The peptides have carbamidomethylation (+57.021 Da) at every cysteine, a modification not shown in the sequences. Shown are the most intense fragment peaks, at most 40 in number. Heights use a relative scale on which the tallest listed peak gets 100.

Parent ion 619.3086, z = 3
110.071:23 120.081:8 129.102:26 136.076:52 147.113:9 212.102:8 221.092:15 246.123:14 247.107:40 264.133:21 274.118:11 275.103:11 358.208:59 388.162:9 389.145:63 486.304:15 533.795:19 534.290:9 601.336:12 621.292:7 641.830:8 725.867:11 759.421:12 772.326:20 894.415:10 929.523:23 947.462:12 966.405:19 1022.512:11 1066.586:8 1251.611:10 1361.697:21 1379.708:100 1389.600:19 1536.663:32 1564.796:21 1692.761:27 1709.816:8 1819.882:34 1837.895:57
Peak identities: 110.071: imm. H; 129.102: y1-H2O; 136.076: imm. Y; 147.113: y1; 212.102: int PN; 264.133: a2; 274.118: b2-H2O; 275.103: b2-NH3; 358.208: y3; 388.162: b3-H2O; 389.145: b3-NH3; 486.304: y4; 533.795: y9 2+; 641.830: y11 2+; 725.867: y13 2+; 759.421: y6; 772.326: b7-H2O; 929.523: y8; 966.405: b9-H2O; 1066.586: y9; 1361.697: y12-H2O; 1379.708: y12; 1564.796: y14; 1692.761: b15-NH3; 1709.816: b15
Shortlist:
- QYNAPTDHGLCIKPNK 0.99
Modifications: only the fixed ones; Bond coverage: 10 of 15; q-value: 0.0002

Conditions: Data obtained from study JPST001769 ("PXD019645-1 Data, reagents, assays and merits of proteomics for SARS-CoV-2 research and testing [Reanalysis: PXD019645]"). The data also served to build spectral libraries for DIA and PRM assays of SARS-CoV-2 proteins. Enzyme used for proteolysis: trypsin. The mass spectrometer used for acquisition was Orbitrap Fusion Lumos.